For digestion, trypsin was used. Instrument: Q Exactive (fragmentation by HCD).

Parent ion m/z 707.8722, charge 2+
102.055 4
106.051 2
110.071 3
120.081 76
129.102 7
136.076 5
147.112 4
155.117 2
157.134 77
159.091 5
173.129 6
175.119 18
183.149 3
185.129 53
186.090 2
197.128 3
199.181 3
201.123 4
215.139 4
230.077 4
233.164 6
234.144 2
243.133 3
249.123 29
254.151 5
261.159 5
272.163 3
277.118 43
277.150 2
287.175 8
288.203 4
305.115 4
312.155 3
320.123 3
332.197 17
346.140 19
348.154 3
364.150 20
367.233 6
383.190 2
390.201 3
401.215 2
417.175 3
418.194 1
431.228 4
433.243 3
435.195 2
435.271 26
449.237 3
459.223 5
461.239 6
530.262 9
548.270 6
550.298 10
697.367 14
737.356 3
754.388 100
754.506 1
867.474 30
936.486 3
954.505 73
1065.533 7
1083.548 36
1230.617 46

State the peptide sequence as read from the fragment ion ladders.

The precursor is at m/z 707.8722, its charge is 2+, and its neutral mass is 1413.730 Da.

y series, C-terminal end first, starting from the mass of water plus a proton (19.018):
y1 175.119: +156.101 = R
y2 288.203: +113.084 = L/I
y3 435.271: +147.068 = F
y4 550.298: +115.027 = D
y5 697.367: +147.069 = F
y6 754.388: +57.021 = G
y7 867.474: +113.086 = L/I
y8 954.505: +87.031 = S
y9 1083.548: +129.043 = E
y10 1230.617: +147.069 = F
The gap from the last y ion to the whole peptide (MH+) is 184.12, which corresponds to a gap that may be A + L/I (this step gives no order)

Series: b; read from: N-terminus; start: a proton (1.007):
b2 185.129: +184.122 = a gap that may be A + L/I (this step gives no order)
b3 332.197: +147.068 = F
b4 461.239: +129.042 = E
b5 548.270: +87.031 = S

Partial sequence: {184.122}FESLGFDFLR. Each L may be isoleucine.

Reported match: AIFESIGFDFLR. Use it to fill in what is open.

- AI: calculated 184.121, observed 184.122
The whole peptide comes to 1413.729 Da, against 1413.730 measured.

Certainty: 99%
Annotated peaks: imm E (102.055), imm F (120.081), a2 (157.134), int SI-CO (173.129), y1 (175.119), b2 (185.129), int SI (201.123), int IF-CO (233.164), int FE-CO (249.123), int IF (261.159), int FE (277.118), y2 (288.203), int GFD (320.123), b3 (332.197), int FES-H2O (346.140), int FES (364.150), int IFE (390.201), a4 (433.243), y3 (435.271), b4 (461.239), b5-H2O (530.262), b5 (548.270), y4 (550.298), y5 (697.367), y6-NH3 (737.356), y6 (754.388), y7 (867.474), y8-H2O (936.486), y8 (954.505), y9-H2O (1065.533), y9 (1083.548), y10 (1230.617)